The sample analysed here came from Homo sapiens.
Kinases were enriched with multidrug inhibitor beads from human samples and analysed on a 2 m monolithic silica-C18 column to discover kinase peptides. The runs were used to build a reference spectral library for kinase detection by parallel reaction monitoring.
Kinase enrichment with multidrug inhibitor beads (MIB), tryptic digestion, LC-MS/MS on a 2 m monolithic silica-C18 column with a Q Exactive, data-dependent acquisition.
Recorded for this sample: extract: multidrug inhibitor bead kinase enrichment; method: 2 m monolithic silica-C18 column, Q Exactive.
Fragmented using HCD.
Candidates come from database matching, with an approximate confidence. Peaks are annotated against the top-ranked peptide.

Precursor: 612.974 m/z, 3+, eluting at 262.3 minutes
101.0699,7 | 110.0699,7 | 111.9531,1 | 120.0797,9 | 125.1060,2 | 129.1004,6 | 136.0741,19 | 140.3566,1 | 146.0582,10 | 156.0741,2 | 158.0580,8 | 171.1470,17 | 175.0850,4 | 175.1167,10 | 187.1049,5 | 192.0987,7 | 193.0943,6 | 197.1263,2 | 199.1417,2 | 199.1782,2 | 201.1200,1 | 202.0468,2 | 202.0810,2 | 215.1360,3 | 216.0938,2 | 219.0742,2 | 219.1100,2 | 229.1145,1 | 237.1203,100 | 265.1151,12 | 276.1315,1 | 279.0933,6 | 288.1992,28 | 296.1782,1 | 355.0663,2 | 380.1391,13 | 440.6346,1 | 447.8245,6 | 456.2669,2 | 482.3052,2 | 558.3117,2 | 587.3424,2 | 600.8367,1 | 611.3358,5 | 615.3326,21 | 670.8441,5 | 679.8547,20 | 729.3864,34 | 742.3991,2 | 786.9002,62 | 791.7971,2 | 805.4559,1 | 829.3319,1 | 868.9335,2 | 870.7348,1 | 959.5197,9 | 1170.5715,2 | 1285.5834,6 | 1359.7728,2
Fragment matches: 175.12 y1, 288.20 y2, 587.34 y5, 959.52 y9, 558.31 y10++, 615.33 y11++, 679.85 y12++, 729.39 y13++, 786.90 y14++, 265.12 b2, 380.14 b3, 670.84 y12-H2O++, 237.12 a2, 201.12 VE-CO internal, 219.11 FA internal, 229.11 VE internal, 276.13 GFA internal, 279.09 YD internal, 120.08 Imm-F, 136.07 Imm-Y
Proposed peptide: TYDVENRPGFAAVELR
Est. probability: 0.99
Alternative assignments: n/a
Theoretical neutral mass: 1835.9166 Da
Matched intensity: 72%
Bonds covered: 9 of 15
Source protein: Tyrosine-protein kinase SYK (SYK, P43405)
Position in protein: 610-625
Residues whose order the peaks leave open: T1-Y2, P8-A11, A12-E14